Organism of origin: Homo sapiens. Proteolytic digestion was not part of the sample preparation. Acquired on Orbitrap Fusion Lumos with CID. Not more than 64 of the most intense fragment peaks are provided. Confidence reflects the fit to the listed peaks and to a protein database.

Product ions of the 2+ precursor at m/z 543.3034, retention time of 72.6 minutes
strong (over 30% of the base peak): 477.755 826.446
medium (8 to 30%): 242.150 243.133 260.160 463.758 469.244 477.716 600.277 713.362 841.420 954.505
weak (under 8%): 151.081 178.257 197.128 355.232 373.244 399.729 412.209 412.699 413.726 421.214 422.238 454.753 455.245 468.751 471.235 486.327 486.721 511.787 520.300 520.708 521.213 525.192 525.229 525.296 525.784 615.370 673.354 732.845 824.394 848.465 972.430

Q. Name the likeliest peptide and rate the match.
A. YGHLELIQL (almost certain, 99%)

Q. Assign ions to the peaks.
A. 242.150 y2-H2O; 243.133 y2-NH3; 260.160 y2; 355.232 y3-H2O; 373.244 y3; 413.726 b7²⁺; 468.751 b8-H2O²⁺; 469.244 b8-NH3²⁺; 471.235 b4; 477.755 b8²⁺; 486.327 y4; 600.277 b5; 615.370 y5; 713.362 b6; 826.446 b7; 954.505 b8

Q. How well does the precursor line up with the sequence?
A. Theoretical m/z = 543.3031, thus error = +0.5 ppm.